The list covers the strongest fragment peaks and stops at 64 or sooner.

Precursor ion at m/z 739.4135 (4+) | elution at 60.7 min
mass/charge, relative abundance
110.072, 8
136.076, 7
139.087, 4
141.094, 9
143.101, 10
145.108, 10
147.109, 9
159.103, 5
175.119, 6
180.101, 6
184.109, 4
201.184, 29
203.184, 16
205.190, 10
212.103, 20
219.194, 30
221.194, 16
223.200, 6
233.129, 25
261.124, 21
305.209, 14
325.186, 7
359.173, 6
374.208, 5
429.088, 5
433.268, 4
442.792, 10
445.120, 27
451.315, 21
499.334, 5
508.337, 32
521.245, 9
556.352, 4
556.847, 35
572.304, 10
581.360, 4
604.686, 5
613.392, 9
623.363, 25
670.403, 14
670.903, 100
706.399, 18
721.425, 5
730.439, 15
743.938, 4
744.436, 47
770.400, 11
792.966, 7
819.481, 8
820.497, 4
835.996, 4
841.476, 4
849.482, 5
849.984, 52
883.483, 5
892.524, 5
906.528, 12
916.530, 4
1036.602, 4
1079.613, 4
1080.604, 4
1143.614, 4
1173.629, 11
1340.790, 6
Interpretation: (itraq8)-FK(itraq8)LDLDFPNLPYLM(ox)DGK(itraq8)
Est. probability: 99%
PTMs: an iTRAQ 8-plex tag on the N-terminus, an iTRAQ 8-plex tag on K2, oxidation on M14 and an iTRAQ 8-plex tag on K17
Chemical formula: C117[13C]21H216N29[15N]3O36S
Mass error: -4.8 ppm
Neutral mass: 2953.625 Da
Order not shown by the fragments: F1-K2, P11-Y12
Peaks accounted for: 136.076 -> imm Y; 184.109 -> int PN-CO; 212.103 -> int PN; 233.129 -> int PY-CO; 261.124 -> int PY; 305.209 -> intact tag; 325.186 -> int PNL; 359.173 -> int FPN; 374.208 -> int LPY; 442.792 -> b_2^2+; 451.315 -> y_1; 499.334 -> b_3^2+; 508.337 -> y_2; 521.245 -> int PYLM(ox); 556.847 -> b_4^2+; 572.304 -> y_7^2+; 613.392 -> b_5^2+; 623.363 -> y_3; 670.903 -> b_6^2+; 706.399 -> y_4-CH4SO; 744.436 -> b_7^2+; 770.400 -> y_4; 792.966 -> b_8^2+; 819.481 -> y_5-CH4SO; 820.497 -> y_5-CH4SO isotope; 841.476 -> b_9-NH3^2+; 849.984 -> b_9^2+; 883.483 -> y_5; 906.528 -> b_10^2+; 1079.613 -> y_7-CH4SO; 1080.604 -> y_7-CH4SO isotope; 1340.790 -> b_6

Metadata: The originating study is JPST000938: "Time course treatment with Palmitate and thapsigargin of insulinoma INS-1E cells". The biological material was derived from Rattus rattus. The sample: material: INS-1E insulinoma cells; strain: INS-1E. The protein sample was treated with trypsin for digestion. Setup: LTQ Orbitrap Velos, HCD.